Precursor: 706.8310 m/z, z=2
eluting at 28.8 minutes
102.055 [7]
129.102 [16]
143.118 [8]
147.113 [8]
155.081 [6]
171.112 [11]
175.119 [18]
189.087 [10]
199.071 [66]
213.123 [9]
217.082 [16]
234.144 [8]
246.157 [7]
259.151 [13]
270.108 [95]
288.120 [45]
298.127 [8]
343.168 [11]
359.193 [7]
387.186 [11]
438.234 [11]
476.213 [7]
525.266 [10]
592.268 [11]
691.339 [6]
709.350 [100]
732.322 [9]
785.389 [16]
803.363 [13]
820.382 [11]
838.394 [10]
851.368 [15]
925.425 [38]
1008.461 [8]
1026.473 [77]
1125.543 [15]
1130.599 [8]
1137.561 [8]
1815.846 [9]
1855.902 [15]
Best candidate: DTAVTSEPSSGFSK 0.99
PTMs: none
Elemental formula: C59H93N15O25
Calculated mass: 1411.6467 Da
Error: +0.5 ppm
Intensity explained: 77%
Backbone bonds with an ion: 10 of 13
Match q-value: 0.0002
Source protein: Uncharacterized protein (LOC112291411, A0A2K1JI99)
Precursor neutral mass: 1411.647 Da
Marked peaks:
147.113 → y1
234.144 → y2
438.234 → y4
525.266 → y5
709.350 → y7
838.394 → y8
925.425 → y9
1026.473 → y10
1125.543 → y11
217.082 → b2
288.120 → b3
387.186 → b4
129.102 → y1-H2O
691.339 → y7-H2O
820.382 → y8-H2O
1008.461 → y10-H2O
199.071 → b2-H2O
270.108 → b3-H2O
189.087 → a2
359.193 → a4
143.118 → AV-CO internal
171.112 → AV internal
476.213 → PSSGF internal
102.055 → E immonium

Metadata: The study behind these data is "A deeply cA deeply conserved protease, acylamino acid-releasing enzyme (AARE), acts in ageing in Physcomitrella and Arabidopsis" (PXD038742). The enzyme used for digestion was trypsin. Mass spectrometer used: Q Exactive.